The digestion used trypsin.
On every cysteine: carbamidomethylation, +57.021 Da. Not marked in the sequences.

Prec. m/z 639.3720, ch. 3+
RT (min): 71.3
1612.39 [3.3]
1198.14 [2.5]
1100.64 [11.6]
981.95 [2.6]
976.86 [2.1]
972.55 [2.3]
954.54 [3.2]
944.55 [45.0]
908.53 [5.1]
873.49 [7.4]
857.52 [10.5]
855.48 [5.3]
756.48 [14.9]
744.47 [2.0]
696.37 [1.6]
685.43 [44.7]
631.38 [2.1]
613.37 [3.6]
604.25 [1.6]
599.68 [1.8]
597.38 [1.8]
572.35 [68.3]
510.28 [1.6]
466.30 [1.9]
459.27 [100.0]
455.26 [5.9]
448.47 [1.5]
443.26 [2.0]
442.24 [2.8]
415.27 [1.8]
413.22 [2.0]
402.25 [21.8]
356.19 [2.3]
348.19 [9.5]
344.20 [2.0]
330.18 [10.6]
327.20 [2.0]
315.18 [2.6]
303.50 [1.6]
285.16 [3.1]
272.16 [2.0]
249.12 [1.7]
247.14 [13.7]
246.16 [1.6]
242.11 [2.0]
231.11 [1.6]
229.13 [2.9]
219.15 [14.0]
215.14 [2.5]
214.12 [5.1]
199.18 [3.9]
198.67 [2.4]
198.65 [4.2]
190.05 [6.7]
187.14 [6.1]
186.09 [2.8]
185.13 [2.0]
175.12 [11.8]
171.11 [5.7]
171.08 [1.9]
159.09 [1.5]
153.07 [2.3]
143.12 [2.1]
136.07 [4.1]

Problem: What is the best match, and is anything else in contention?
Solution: VFTIGLGQGVSTALIGGVAR
Confidence in the match: 0.99

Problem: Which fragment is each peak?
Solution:
175.12  y1
246.16  y2
402.25  y4
459.27  y5
572.35  y6
685.43  y7
756.48  y8
857.52  y9
944.55  y10
1100.64  y12
247.14  b2
348.19  b3
631.38  b6
873.49  b9
972.55  b10
442.24  y5-NH3
330.18  b3-H2O
443.26  b4-H2O
613.37  b6-H2O
855.48  b9-H2O
954.54  b10-H2O
219.15  a2
143.12  int(IG-CO)
171.11  int(IG)
185.13  int(AL)
186.09  int(GQ)
187.14  int(TI-CO)
214.12  int(GGV)
215.14  int(TI)
231.11  int(FT-H2O)
249.12  int(FT)
272.16  int(TIG)
285.16  int(QGV)
327.20  int(IGGV)
356.19  int(GLGQ)

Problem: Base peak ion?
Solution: m/z 459.27 is labelled y5, which refers to the last 5 residues (GGVAR), charge 1+.

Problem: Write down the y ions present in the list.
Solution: y1, y2, y4, y5, y6, y7, y8, y9, y10 and y12.